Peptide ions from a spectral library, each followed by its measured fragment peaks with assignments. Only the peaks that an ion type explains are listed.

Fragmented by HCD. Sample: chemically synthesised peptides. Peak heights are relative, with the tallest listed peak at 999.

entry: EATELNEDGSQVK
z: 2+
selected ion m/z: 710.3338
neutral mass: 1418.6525
   ProductMz    Abundance          ion
     147.113          210           y1
     173.092           83           a2
     201.087          155           b2
     231.098          161  internal TE
     246.181          171           y2
     284.124          183       b3-H2O
     302.134          106           b3
     344.182           76 internal TEL
     374.240           74           y3
     413.167          394       b4-H2O
     431.177          144           b4
     461.271           58           y4
     516.266           70           a5
     518.293          176           y5
     526.252          161       b5-H2O
     544.261          133           b5
     601.290           78    y11-H2O^2
     610.293          253        y11^2
     633.320          284           y6
     701.329          248   prec-H2O^2
     701.829          260 prec-H2O^2+i
     762.363          331           y7
     769.336           80       b7-H2O
     859.377           77       y8-NH3
     876.406          999           y8
     972.466           62       y9-NH3
     989.490          568           y9
    1118.531          222          y10
    1219.579          162          y11
Match confidence: 99%

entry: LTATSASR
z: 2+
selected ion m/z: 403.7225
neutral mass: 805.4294
   ProductMz    Abundance          ion
     145.097           83 internal TA-CO
     158.093           28       y1-NH3
     173.092           68  internal TA
     175.119          118           y1
     187.144          354           a2
     197.128          216       b2-H2O
     215.139          158           b2
     245.125           56       y2-NH3
     262.151           25           y2
     268.165           63       b3-H2O
     287.651           27     y6-H2O^2
     316.160           30       y3-NH3
     333.187           67           y3
     338.175           31     y7-H2O^2
     420.220          230           y4
     503.258           29       y5-H2O
     521.267          388           y5
     574.293          102       y6-H2O
     592.305          999           y6
     675.341           84       y7-H2O
     693.353          465           y7
Match confidence: 99%

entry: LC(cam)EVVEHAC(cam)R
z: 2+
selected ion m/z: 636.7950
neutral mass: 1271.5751
   ProductMz    Abundance          ion
     102.055           81       imm. E
     110.071           74       imm. H
     133.043          112  imm. C(cam)
     175.119          202           y1
     201.123           78 internal EV-CO
     209.103           66  internal HA
     229.118           61  internal EV
     246.127          185           a2
     262.086          149 internal C(cam)E-CO
     267.108           71  internal EH
     274.122          576           b2
     290.080          445 internal C(cam)E
     335.149          162           y2
     366.179           73 internal VEH
     386.180           57         y6^2
     389.149          325 internal C(cam)EV
     403.164          432           b3
     406.186          299           y3
     435.716           58         y7^2
     502.233           84           b4
     526.222           98       y4-NH3
     543.245          776           y4
     571.740           65     y9-NH3^2
     580.252          156         y9^2
     654.277           60       y5-H2O
     655.265           82       y5-NH3
     672.287          771           y5
     754.333           70       y6-NH3
     771.357          999           y6
     870.424          585           y7
     981.454          120       y8-H2O
     999.467          900           y8
    1159.502          177           y9
Match confidence: 99%

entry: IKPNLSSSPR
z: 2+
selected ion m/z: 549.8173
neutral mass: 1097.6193
   ProductMz    Abundance          ion
     175.120           66           y1
     242.186          114           b2
     429.228          420         y8^2
     493.275          148         y9^2
     533.272           88           y5
     646.351           91           y6
     760.391           74           y7
     857.447          999           y8
Match confidence: 99%

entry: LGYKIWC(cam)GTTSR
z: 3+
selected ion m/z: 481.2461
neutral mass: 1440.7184
   ProductMz    Abundance          ion
     133.043           24  imm. C(cam)
     136.076           51       imm. Y
     143.118           40           a2
     159.092           35       imm. W
     171.113          103           b2
     262.151           23           y2
     292.165           37  internal YK
     341.152           39         y6^2
     349.187           32 internal GYK
     363.198           86           y3
     381.220           24         b6^2
     461.236           37         b7^2
     462.271          109           b4
     464.246           77           y4
     475.243           93   prec-H2O^3
     503.257           25       y5-H2O
     521.267          307           y5
     554.781          134         y9^2
     575.355           35           b5
     627.308           32    y10-H2O^2
     636.313          336        y10^2
     655.818          110    y11-H2O^2
     664.824          999        y11^2
     681.298          129           y6
     761.434           37           b6
     867.378          143           y7
     980.461          101           y8
Match confidence: 99%

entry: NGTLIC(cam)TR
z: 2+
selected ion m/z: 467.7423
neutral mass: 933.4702
   ProductMz    Abundance          ion
     144.077           71           a2
     172.072          189           b2
     175.119           43           y1
     187.144           44 internal TL-CO
     197.128           69 internal TL-H2O
     215.139           36  internal TL
     245.124           33           a3
     255.109          250       b3-H2O
     256.090           60       b3-NH3
     273.119          195           b3
     275.145           48         y4^2
     276.166           77           y2
     323.171           59     y5-NH3^2
     331.686           86         y5^2
     368.193          131       b4-H2O
     369.176           60       b4-NH3
     373.205          152     y6-H2O^2
     386.204           42           b4
     401.716           89     y7-H2O^2
     436.197          641           y3
     458.737          346   prec-H2O^2
     549.281          999           y4
     662.365          931           y5
     763.413          238           y6
     820.435          113           y7
Match confidence: 99%